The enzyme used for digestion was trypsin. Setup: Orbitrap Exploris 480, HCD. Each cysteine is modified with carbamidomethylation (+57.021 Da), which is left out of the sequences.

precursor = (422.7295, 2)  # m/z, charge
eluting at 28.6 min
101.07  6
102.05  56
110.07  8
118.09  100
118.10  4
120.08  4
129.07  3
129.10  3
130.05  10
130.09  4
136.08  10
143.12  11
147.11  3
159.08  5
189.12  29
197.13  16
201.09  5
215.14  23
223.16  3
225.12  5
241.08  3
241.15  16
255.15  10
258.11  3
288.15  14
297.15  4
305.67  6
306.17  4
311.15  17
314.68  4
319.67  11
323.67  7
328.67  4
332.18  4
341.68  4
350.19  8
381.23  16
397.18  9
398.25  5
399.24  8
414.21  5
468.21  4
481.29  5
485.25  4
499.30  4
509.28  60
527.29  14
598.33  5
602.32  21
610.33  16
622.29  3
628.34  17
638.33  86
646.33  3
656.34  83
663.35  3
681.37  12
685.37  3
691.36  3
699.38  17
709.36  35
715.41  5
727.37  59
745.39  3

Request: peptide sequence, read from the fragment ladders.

Precursor (2+) at m/z 422.7295: neutral mass 843.444 Da.

y series | from C-terminus | start H2O + H+ (19.018):
y1 118.09: +99.07 = V
y2 189.12: +71.03 = A
y? 602.32: +413.20 = residues left unassigned
y? 715.41: +113.09 = L/I
Subtracting the last y ion from MH+: 129.04 = E

The b ions, taken from the N-terminus, build up from a proton (1.007):
b? 399.24: +398.23 = residues left unassigned
b? 527.29: +128.05 = Q
b? 656.34: +129.05 = E
b? 727.37: +71.03 = A
Gap between the last b ion and the whole peptide (MH+, less water): 99.07 = V

b 399.24 plus y 602.32 differs from the neutral mass plus two protons by 156.10 = R

The matched peptide is ELRQEAV, calculated mass 843.445 Da. The steps do not tell L from I, so the letters chosen there are not shown by the ladders.

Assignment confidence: confident, 99%
Peak identities:
101.07,Q immonium
102.05,a(1)
118.09,y(1)
189.12,y(2)
201.09,int. EA
215.14,a(2)
225.12,b(2)-H2O
255.15,b(4)-H2O++
319.67,b(5)-H2O++
328.67,b(5)++
381.23,b(3)-H2O
398.25,int. LRQ
399.24,b(3)
414.21,int. RQE
499.30,a(4)
509.28,b(4)-H2O
527.29,b(4)
602.32,y(5)
628.34,a(5)
638.33,b(5)-H2O
656.34,b(5)
709.36,b(6)-H2O
715.41,y(6)
727.37,b(6)